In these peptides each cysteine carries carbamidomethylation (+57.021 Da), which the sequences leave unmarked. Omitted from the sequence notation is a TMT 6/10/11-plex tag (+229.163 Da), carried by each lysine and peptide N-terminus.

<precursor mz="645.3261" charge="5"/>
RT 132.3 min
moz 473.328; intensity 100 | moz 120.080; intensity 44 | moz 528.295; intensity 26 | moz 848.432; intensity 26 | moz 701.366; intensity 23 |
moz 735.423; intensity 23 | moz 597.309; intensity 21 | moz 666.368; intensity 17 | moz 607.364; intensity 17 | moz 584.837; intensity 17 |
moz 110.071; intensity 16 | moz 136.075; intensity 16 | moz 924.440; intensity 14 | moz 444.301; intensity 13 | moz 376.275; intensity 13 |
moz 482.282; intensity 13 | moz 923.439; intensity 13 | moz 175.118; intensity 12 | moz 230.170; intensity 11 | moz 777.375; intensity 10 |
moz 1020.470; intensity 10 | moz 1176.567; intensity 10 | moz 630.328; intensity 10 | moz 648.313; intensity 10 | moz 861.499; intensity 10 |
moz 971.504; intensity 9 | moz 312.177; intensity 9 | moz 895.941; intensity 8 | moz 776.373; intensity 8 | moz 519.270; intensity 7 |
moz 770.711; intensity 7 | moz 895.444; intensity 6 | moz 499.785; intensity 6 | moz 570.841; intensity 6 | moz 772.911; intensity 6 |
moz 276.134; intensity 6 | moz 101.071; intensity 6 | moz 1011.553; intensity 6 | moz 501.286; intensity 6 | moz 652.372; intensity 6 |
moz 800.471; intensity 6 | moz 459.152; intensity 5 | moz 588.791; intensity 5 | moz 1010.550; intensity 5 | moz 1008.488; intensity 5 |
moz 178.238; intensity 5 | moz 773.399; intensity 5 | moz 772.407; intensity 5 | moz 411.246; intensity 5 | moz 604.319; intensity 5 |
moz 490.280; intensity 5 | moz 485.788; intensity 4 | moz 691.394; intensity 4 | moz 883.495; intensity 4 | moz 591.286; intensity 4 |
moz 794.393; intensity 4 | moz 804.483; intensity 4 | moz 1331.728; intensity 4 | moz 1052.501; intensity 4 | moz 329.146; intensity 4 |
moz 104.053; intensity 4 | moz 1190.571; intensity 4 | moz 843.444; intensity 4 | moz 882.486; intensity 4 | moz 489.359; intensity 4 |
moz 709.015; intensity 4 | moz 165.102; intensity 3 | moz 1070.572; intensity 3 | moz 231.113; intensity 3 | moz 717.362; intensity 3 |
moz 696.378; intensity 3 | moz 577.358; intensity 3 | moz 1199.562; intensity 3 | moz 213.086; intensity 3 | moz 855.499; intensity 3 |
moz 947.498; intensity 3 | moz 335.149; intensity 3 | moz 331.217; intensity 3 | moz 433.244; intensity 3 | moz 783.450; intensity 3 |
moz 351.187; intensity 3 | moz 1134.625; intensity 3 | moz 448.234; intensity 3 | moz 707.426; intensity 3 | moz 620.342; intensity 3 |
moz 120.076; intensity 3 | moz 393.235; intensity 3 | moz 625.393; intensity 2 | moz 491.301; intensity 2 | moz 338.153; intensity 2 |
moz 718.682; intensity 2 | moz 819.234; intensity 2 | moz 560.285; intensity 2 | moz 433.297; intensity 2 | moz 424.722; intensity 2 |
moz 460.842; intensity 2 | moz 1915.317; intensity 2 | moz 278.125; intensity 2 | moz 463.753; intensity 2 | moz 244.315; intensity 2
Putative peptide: YIANLGHGLYPDMDPEHVGAFVDAVHR
Probability correct: 0.99
Mods: only the fixed ones
Calculated mass: 3221.5919 Da
Mass error: +0.7 ppm
Bond coverage: 21 of 26
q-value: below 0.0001
Source protein: Uroporphyrinogen decarboxylase (UROD, A0ABI7ZV93)
Neutral mass: 3221.594 Da
Ion assignments: 175.118 y_1, 312.177 y_2, 411.246 y_3, 482.282 y_4, 597.309 y_5, 696.378 y_6, 843.444 y_7, 971.504 y_9, 1070.572 y_10, 604.319 y_11++, 717.362 y_13++, 393.235 b_1, 577.358 b_3, 691.394 b_4, 804.483 b_5, 861.499 b_6, 499.785 b_7++, 528.295 b_8++, 584.837 b_9++, 1331.728 b_10, 666.368 b_10++, 772.407 b_12++, 895.444 b_14++, 1008.488 b_16++, 1190.571 b_20++, 276.134 int. GAF, 459.152 int. PDMD, 591.286 int. PEHVGA, 104.053 M immonium, 110.071 H immonium, 120.080 F immonium, 136.075 Y immonium, 230.170 cleaved tag, 772.911 b_12++ iso1, 895.941 b_14++ iso1
Probably co-isolated: TIYQFQFQEALCR, charge 3, m/z 645.00; its peaks: 335.149 y_2, 444.301 b_2, 448.234 y_3, 519.270 y_4, 607.364 b_3, 648.313 y_5, 735.423 b_4, 776.373 y_6, 882.486 b_5, 923.439 y_7, 1010.550 b_6

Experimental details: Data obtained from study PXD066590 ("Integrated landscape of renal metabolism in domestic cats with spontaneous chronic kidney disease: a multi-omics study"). Taxon: Felis catus. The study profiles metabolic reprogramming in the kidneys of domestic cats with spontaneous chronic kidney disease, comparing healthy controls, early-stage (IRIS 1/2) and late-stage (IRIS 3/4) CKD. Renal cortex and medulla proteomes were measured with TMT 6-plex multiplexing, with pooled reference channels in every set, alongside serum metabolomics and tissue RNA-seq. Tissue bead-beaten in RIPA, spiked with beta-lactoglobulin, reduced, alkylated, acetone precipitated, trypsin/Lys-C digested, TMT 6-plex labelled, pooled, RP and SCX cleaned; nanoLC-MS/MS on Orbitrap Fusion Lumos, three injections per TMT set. Conditions of this sample: material: kidney cortex. The proteins had been digested by trypsin. Spectra were acquired on Orbitrap Fusion Lumos.